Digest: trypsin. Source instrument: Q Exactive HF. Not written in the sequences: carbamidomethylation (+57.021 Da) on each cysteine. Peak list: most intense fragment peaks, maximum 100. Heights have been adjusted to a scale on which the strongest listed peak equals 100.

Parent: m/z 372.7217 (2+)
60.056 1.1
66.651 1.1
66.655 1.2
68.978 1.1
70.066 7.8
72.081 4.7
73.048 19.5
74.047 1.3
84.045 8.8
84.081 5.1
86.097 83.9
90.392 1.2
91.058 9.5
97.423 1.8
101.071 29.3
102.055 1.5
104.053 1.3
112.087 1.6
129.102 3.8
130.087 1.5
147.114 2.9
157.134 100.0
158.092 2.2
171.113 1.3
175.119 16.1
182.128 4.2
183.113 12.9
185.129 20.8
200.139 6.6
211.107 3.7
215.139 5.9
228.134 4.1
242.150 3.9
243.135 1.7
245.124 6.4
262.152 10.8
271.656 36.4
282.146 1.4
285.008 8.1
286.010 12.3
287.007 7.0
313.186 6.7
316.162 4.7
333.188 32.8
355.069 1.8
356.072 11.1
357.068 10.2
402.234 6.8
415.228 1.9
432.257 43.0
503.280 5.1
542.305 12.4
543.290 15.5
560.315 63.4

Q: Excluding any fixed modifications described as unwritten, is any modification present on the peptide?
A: No, nothing to report.

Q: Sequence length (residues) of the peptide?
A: It has 7 residues.

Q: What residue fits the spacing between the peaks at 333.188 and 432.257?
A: The distance between the peaks is 99.069, which fits the residue mass of valine (V), 99.068.

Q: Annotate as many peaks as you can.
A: 72.081 imm V; 84.045 imm Q-NH3; 86.097 imm L/I; 101.071 imm Q; 112.087 imm R-NH3; 157.134 a2; 158.092 y1-NH3; 171.113 internal VA; 175.119 y1; 185.129 b2; 200.139 internal QV-CO; 228.134 internal QV; 242.150 internal IQ; 245.124 y2-NH3; 262.152 y2; 271.656 y5-H2O^2; 313.186 b3; 316.162 y3-NH3; 333.188 y3; 415.228 y4-NH3; 432.257 y4; 542.305 y5-H2O; 543.290 y5-NH3; 560.315 y5

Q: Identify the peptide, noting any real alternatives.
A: AIQVASR
Reliability: probable, 95%

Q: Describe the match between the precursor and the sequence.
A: By calculation the m/z is 372.7218, which means an error of -0.2 ppm.

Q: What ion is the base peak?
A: You are looking at a2 at m/z 157.134, which corresponds to the first 2 residues (AI), charge 1+, minus CO.

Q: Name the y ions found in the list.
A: y1, y2, y3, y4 and y5.

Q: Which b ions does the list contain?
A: b2 and b3.